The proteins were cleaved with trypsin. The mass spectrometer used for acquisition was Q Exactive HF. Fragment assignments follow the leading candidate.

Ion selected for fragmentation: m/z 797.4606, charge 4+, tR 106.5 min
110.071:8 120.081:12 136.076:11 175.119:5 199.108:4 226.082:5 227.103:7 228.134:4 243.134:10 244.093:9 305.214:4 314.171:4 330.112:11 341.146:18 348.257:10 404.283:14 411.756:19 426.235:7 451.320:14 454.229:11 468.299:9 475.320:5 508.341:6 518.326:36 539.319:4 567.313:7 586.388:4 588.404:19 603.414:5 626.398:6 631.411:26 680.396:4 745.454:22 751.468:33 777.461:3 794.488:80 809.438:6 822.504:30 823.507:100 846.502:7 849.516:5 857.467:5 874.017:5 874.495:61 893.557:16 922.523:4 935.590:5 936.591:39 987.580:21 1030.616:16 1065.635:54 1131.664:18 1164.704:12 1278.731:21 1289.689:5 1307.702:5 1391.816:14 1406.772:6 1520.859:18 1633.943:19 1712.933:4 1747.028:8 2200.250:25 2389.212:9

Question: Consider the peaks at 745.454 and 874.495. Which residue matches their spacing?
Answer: The gap amounts to 129.041; the matching residue is glutamate (E) at residue mass 129.043.

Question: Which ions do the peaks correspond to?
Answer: 175.119 (y1 +R); 626.398 (y5); 794.488 (y7 +PA); 893.557 (y8 +V); 1030.616 (y9 +H); 1131.664 (y10 +T); 1278.731 (y11 +F); 1391.816 (y12 +L); 1520.859 (y13 +E); 1633.943 (y14 +L); 1747.028 (y15 +L); 874.017 (y15++); 2200.250 (y19); 404.283 (b1 +(tmtpro)-V); 518.326 (b2 +N); 631.411 (b3 +I); 745.454 (b4 +N); 874.495 (b5 +E); 987.580 (b6 +L); 777.461 (y7-NH3); 857.467 (b5-NH3); 603.414 (a3); 846.502 (a5); 199.108 (PE-CO internal); 226.082 (NE-H2O internal); 227.103 (PE internal); 228.134 (NI internal); 243.134 (EL internal); 244.093 (NE internal); 341.146 (PEN internal); 454.229 (NELP internal); 567.313 (PENIL internal); 680.396 (PENILL internal); 110.071 (imm(H)); 120.081 (imm(F)); 305.214 (tag ion)

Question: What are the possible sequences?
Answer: (tmtpro)-VNINELPENILLELFTHVPAPQLLR
Confidence: 99%
Could also be: none

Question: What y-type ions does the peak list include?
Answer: y1, y5, y7, y8, y9, y10, y11, y12, y13, y14, y15 and y19.